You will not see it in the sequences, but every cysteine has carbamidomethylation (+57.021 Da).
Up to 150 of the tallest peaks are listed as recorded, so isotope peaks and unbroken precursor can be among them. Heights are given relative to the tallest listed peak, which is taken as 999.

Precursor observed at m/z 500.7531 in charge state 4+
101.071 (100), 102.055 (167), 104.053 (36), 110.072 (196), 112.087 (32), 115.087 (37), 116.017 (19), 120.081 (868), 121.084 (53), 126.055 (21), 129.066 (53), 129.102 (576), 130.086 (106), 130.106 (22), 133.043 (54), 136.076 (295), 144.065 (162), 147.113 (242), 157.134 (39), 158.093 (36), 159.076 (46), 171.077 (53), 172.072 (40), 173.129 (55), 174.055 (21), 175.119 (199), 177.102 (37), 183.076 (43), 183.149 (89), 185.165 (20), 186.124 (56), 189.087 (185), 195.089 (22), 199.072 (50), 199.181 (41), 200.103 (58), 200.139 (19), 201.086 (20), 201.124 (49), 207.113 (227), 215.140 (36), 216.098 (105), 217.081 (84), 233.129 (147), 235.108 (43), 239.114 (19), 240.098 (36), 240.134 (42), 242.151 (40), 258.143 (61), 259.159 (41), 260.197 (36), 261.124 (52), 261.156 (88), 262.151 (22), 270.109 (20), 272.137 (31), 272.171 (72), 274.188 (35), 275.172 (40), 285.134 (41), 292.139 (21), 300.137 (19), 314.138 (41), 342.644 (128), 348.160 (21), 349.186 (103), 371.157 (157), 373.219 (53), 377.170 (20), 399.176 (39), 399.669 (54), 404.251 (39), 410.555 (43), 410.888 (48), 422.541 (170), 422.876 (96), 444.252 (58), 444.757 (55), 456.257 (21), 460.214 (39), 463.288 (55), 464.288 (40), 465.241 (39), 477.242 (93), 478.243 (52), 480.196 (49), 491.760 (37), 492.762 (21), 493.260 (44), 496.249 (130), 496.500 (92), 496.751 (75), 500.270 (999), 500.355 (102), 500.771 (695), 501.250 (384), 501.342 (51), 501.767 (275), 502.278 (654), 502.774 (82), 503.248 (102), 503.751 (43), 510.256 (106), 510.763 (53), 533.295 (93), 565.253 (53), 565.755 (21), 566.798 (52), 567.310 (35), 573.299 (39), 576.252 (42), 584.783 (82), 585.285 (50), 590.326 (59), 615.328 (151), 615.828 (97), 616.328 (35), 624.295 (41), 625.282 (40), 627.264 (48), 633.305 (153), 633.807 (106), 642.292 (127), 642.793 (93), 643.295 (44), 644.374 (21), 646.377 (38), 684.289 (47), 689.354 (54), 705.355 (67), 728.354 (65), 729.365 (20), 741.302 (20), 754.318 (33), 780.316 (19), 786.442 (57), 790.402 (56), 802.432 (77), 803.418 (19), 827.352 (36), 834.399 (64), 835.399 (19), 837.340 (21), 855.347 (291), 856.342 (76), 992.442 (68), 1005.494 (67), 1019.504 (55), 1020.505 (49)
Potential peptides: {"QQKPCEPIGKEDLQSSR": "99%"}
Formula: C82H138N26O30S
Error: +2.0 ppm
Explained intensity: 19%
Protein match: Endoplasmic reticulum membrane adapter protein XK (XK, P51811)
Stretches of unproven order: Q1-C5, G9-K10
Explained peaks:
175.12: y1
102.06: E immonium
615.33: y11++
233.13: b4-NH3++
496.25: precursor-H2O++++
642.29: b5
510.26: y9++
349.19: y3
101.07: a1
615.83: y11++ isotope
477.24: y4
496.50: precursor-NH3++++
496.75: precursor-NH3++++ isotope
705.36: y6
834.40: y7
590.33: y5
1019.50: y9
133.04: C(cam) immonium
478.24: y4 isotope
566.80: y10++
1020.51: y9 isotope
410.89: y11+++ isotope
643.30: b5 isotope
410.56: y11+++
624.30: b5-H2O
625.28: b5-NH3
465.24: b4-NH3
573.30: y5-NH3
460.21: y4-NH3
240.10: b2-NH3
158.09: y1-NH3
616.33: y11++ 2nd isotope
754.32: b6-NH3
112.09: R-NH3 immonium
262.15: y2
377.17: b6-H2O++
239.11: b2-H2O
835.40: y7 isotope

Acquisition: Material from Homo sapiens was analysed. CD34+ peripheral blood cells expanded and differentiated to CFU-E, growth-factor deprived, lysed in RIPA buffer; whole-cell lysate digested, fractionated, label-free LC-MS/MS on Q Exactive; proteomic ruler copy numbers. Experimental condition: strain: primary erythroid progenitor (CFU-E) cells; material: whole cell lysate; clinical group: healthy donor; treatment: unstimulated, growth factor deprived; method: label-free LC-MS/MS, Q Exactive. Peptides were generated by digestion with trypsin. For these spectra the fragmentation method was HCD.